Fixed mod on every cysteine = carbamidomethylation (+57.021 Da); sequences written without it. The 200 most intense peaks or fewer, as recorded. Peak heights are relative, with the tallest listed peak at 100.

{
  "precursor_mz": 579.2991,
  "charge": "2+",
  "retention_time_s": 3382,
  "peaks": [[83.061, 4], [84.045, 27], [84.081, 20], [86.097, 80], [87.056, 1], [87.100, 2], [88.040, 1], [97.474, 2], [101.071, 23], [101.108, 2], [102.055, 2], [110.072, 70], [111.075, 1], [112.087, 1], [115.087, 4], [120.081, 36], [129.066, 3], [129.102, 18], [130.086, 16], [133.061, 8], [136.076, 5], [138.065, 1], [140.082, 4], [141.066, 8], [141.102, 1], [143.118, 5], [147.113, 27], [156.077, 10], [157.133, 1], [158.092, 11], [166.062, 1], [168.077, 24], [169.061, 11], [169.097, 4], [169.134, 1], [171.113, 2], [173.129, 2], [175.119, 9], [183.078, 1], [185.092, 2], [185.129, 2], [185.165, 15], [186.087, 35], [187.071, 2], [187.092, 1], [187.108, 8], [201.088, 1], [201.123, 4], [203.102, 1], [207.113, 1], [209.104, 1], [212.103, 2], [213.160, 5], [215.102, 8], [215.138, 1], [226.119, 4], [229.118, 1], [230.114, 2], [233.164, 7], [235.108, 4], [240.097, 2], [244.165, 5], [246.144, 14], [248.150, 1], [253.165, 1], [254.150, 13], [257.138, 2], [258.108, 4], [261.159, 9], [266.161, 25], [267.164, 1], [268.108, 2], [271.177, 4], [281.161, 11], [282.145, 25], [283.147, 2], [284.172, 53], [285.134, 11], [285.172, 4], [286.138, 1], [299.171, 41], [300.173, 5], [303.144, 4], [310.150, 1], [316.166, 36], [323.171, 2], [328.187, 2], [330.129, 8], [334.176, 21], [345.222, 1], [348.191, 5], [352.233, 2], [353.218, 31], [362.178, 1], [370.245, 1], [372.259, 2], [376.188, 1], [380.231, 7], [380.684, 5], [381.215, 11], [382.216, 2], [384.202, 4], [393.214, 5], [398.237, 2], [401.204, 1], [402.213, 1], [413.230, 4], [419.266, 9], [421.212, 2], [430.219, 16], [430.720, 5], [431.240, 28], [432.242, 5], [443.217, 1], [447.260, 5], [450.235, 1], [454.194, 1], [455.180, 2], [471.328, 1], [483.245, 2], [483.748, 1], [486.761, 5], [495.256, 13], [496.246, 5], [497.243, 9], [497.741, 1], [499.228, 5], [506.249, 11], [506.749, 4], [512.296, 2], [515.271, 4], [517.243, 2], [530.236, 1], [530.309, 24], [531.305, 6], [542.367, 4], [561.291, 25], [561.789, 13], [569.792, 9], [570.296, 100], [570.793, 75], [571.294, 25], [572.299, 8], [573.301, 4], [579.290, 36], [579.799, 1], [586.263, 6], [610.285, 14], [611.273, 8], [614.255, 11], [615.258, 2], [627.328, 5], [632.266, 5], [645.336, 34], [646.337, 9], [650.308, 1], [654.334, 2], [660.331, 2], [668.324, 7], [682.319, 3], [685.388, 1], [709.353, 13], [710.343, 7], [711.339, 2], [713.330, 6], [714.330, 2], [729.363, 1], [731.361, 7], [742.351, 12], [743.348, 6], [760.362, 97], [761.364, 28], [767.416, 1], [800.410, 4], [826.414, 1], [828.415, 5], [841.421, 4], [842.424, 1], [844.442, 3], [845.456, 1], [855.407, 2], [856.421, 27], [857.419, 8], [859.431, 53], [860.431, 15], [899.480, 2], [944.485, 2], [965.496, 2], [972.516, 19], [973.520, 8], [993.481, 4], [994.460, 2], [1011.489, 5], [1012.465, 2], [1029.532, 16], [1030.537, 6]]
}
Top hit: QGLVDDVFHK
Confidence: high, 99%
Modified residues: none; Share of listed intensity explained: 73%; Bonds covered: 9 of 9; From protein: Ubiquinone/menaquinone biosynthesis C-methyltransferase UbiE (ubiE, A0ABX6EH67); Measured neutral mass: 1156.584 Da; Order not shown by the fragments: none
Explained peaks: 84.045 immonium Q-NH3 | 84.081 immonium K-NH3 | 86.097 immonium L/I | 87.100 immonium L/I isotope | 88.040 immonium D | 101.071 a(1)+ | 101.108 immonium K | 110.072 immonium H | 111.075 immonium H isotope | 120.081 immonium F | 129.102 y(1)-H2O+ | 130.086 y(1)-NH3+ | 143.118 internal-GL-CO | 147.113 y(1)+ | 158.092 a(2)+ | 168.077 b(2)-H2O+ | 169.061 b(2)-NH3+ | 171.113 internal-GL | 185.165 internal-LV-CO | 186.087 b(2)+ | 187.092 b(2)+ isotope | 187.108 internal-VD-CO | 213.160 internal-LV | 215.102 internal-VD | 257.138 internal-FH-CO | 266.161 y(2)-H2O+ | 267.164 y(2)-H2O+ isotope | 271.177 a(3)+ | 281.161 b(3)-H2O+ | 282.145 b(3)-NH3+ | 283.147 b(3)-NH3+ isotope | 284.172 y(2)+ | 285.134 internal-FH | 285.172 y(2)+ isotope | 286.138 internal-FH isotope | 299.171 b(3)+ | 300.173 b(3)+ isotope | 323.171 y(5)++ | 328.187 internal-LVD | 330.129 internal-VDD | 370.245 a(4)+ | 380.231 b(4)-H2O+ | 380.684 y(6)++ | 381.215 b(4)-NH3+ | 382.216 b(4)-NH3+ isotope | 384.202 internal-VFH | 398.237 b(4)+ | 413.230 y(3)-H2O+ | 421.212 y(7)-H2O++ | 430.219 y(7)++ | 430.720 y(7)++ isotope | 431.240 y(3)+ | 432.242 y(3)+ isotope | 443.217 internal-LVDD | 486.761 y(8)++ | 495.256 b(5)-H2O+ | 497.243 b(9)-H2O++ | 497.741 b(9)-H2O++ isotope | 499.228 internal-DVFH | 506.249 b(9)++ | 506.749 b(9)++ isotope | 512.296 y(4)-H2O+ | 515.271 y(9)++ | 530.309 y(4)+ | 570.296 p-H2O++ | 570.793 p-H2O++ isotope | 571.294 p-H2O++ 2nd isotope | 610.285 b(6)-H2O+ | 611.273 b(6)-NH3+ | 627.328 y(5)-H2O+ | 645.336 y(5)+ | 646.337 y(5)+ isotope | 709.353 b(7)-H2O+ | 742.351 y(6)-H2O+ | 760.362 y(6)+ | 761.364 y(6)+ isotope | 841.421 y(7)-H2O+ | 842.424 y(7)-H2O+ isotope | 856.421 b(8)-H2O+ | 857.419 b(8)-H2O+ isotope | 859.431 y(7)+ | 860.431 y(7)+ isotope | 972.516 y(8)+ | 973.520 y(8)+ isotope | 993.481 b(9)-H2O+ | 994.460 b(9)-NH3+ | 1011.489 b(9)+ | 1029.532 y(9)+ | 1030.537 y(9)+ isotope

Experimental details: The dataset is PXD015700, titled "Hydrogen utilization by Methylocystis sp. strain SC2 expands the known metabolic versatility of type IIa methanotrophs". Taxon: Methylocystis hydrogenophila. Conditions of this sample: strain: SC2; material: cells. The sample was digested using trypsin. The spectra were recorded on Q Exactive.